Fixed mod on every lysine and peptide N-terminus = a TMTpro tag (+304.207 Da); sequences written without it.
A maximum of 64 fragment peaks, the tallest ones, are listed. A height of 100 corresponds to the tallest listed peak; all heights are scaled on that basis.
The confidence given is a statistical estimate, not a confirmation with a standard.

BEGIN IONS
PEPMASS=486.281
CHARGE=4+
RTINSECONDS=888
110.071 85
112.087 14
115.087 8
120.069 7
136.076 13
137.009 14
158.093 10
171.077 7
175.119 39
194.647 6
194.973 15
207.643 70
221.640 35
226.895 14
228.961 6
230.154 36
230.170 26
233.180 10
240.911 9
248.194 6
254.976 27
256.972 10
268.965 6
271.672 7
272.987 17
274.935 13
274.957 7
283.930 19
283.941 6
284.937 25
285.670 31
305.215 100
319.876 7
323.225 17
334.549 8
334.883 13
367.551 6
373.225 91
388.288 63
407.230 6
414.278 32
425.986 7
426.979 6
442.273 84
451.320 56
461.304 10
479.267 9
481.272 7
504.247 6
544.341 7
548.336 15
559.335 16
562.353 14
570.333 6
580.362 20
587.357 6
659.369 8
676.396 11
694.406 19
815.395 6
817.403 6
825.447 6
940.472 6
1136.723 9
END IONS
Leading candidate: HQKDMNEK, high, 99%
Molecular formula: C65[13C]21H143N17[15N]6O24S
Theoretical neutral mass: 1941.0924 Da
Explained intensity: 50%
Cleavages seen: 7 of 7
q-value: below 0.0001
Protein's organism: Homo sapiens
Annotation: 305.22 [tag ion]; 373.23 [b4+++]; 110.07 [imm. H]; 442.27 [b1+]; 451.32 [y1+]; 221.64 [b1++]; 414.28 [a1+]; 285.67 [b2++]; 580.36 [y2+]; 694.41 [y3+]; 559.34 [b4++]; 548.34 [int KD]; 562.35 [y2-H2O+]; 334.88 [b3+++]; 676.40 [y3-H2O+]; 570.33 [b2+]; 940.47 [y5+]; 825.45 [y4+]

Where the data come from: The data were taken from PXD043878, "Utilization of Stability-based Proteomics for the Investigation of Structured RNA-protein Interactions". Sampled organism(s): Homo sapiens. Experimental condition: strain: LNCaP; material: nuclear lysate. Digestion enzyme: trypsin. The instrument in this experiment was Orbitrap Exploris 480; ions were fragmented by HCD.